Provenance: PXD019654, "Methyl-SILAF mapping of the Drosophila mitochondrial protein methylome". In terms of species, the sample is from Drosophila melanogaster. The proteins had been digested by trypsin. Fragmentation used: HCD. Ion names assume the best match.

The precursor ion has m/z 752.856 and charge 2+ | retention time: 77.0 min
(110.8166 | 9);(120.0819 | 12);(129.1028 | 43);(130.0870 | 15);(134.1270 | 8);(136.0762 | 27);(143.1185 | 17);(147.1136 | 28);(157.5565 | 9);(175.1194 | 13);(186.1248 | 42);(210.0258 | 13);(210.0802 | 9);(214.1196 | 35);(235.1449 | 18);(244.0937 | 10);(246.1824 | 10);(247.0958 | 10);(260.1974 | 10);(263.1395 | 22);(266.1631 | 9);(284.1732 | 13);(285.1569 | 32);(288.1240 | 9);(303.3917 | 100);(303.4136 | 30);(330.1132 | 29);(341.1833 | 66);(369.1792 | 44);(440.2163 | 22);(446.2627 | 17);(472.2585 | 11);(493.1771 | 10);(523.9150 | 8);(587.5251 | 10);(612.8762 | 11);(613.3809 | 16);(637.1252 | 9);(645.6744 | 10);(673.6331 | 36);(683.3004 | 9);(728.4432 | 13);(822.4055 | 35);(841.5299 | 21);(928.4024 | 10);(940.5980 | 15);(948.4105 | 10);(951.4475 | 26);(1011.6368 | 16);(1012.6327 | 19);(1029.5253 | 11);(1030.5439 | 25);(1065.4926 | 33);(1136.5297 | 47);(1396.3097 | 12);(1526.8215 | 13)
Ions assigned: y(1)-H2O 129.1028, y(1)-NH3 130.0870, y(1) 147.1136, y(2) 246.1824, int VAN 285.1569, a(4) 341.1833, b(4) 369.1792, b(5) 440.2163, y(4) 446.2627, b(7) 683.3004, y(8) 822.4055, b(10) 928.4024, y(9) 951.4475, y(10) 1065.4926, y(11) 1136.5297
Leading candidate: (-17.03)-QSAVANESGTMAEVK, 99%
Elemental formula: C61H101N17O25S; Matched intensity: 37%; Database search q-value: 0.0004; Protein: LD44914p (Dmel\CG1635, Q95TK5); Measured neutral mass: 1503.697 Da; Order not shown by the fragments: Q1-V4, S8-T10, A12-E13